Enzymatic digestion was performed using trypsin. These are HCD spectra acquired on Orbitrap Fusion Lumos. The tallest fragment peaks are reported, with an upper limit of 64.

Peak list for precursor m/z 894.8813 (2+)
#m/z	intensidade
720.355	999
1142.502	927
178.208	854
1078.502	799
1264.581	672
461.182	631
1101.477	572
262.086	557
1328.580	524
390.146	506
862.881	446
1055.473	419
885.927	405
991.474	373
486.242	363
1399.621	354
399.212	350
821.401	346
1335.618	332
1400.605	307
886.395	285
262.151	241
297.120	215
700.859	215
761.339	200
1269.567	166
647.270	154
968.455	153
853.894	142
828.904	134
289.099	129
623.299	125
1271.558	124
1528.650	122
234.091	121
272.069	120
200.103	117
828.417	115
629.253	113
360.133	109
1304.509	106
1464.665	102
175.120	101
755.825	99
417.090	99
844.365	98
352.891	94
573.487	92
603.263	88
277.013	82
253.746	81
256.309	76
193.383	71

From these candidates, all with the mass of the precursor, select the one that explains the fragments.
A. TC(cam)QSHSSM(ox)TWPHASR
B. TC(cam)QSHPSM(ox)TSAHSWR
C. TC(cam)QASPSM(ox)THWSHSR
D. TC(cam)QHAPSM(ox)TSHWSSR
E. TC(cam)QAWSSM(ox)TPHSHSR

Option E. The b and y ion matches total 6 for A, 5 for B, 10 for C, 6 for D and 16 for E.

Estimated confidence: 99%
Peak identities: 175.12 y1, 200.10 internal-QA, 234.09 a2, 262.09 b2, 262.15 y2, 289.10 internal-C(cam)Q, 360.13 internal-C(cam)QA, 390.15 b3, 399.21 y3, 461.18 b4, 486.24 y4, 623.30 y5, 629.25 b5-18, 647.27 b5, 720.36 y6, 755.83 y13-17^2, 821.40 y7, 844.37 y14^2, 862.88 p-64^2, 991.47 y9-64, 1055.47 y9, 1078.50 y10-64, 1142.50 y10, 1264.58 y11-64, 1328.58 y11, 1335.62 y12-64, 1399.62 y12